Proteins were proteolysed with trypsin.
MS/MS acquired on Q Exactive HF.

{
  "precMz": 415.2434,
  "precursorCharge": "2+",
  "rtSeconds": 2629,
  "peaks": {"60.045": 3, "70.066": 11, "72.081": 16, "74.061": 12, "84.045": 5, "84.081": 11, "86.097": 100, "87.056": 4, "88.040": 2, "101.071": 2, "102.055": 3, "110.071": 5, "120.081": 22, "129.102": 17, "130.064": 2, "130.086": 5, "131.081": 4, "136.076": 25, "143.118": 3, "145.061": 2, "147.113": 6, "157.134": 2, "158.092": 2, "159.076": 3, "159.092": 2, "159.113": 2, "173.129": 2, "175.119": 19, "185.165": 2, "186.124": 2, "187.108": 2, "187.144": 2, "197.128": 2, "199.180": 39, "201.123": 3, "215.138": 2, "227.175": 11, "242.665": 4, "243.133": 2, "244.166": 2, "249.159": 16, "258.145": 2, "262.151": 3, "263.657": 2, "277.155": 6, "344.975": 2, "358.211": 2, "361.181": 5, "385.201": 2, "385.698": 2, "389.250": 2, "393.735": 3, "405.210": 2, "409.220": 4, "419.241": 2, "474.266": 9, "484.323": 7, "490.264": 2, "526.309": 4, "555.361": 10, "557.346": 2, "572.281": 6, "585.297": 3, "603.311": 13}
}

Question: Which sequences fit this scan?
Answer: LLELADR [0.95]

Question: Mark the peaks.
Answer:
- imm(E-18), 84.045
- imm(L/I), 86.097
- imm(D), 88.040
- imm(E), 102.055
- y1-17, 158.092
- y1, 175.119
- a2, 199.180
- internal LE-28, 215.138
- b2, 227.175
- internal LE, 243.133
- y3, 361.181
- y4, 474.266
- y5-18, 585.297
- y5, 603.311

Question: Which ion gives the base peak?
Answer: What appears at m/z 86.097 is imm(L/I), namely the immonium ion of leucine or isoleucine.

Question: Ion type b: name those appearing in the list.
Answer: b2.

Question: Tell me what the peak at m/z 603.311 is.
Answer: The ion at m/z 603.311 is y5, corresponding to the last 5 residues (ELADR), charge 1+.

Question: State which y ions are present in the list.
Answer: y1, y3, y4 and y5.